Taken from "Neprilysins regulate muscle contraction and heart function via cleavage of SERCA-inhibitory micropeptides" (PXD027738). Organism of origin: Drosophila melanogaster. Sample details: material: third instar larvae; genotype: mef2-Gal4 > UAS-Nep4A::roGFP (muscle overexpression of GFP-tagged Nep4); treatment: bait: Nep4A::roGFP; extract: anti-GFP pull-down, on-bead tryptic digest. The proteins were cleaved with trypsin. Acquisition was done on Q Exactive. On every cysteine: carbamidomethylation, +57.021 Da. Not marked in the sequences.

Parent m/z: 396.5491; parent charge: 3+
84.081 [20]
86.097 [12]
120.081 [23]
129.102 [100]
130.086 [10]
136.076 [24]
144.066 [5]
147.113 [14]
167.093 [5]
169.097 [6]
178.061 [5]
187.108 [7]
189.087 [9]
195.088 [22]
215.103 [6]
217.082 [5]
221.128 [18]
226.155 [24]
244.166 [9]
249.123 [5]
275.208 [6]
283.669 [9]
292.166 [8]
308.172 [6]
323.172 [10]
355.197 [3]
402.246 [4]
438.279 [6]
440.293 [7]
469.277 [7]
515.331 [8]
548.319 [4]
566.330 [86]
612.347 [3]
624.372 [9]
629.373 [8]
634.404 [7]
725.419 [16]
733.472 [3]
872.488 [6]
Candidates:
* VDTFTSVYKK: 99%
Modifications: none; Elemental formula: C55H86N12O17; Monoisotopic mass: 1186.6234 Da; Precursor mass error: +1.7 ppm; Bond coverage: 6 of 9; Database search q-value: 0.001; Source protein: Small ribosomal subunit protein eS7 (RpS7, Q9VA91); Protein positions: 168-177; Organism: Drosophila melanogaster
Explained peaks: y1-H2O 129.102 | Y immonium 136.076 | F immonium 120.081 | K-NH3 immonium 84.081 | y6 725.419 | y1 147.113 | y1-NH3 130.086 | y5 624.372 | a2 187.108 | y7 872.488 | b2 215.103 | y2 275.208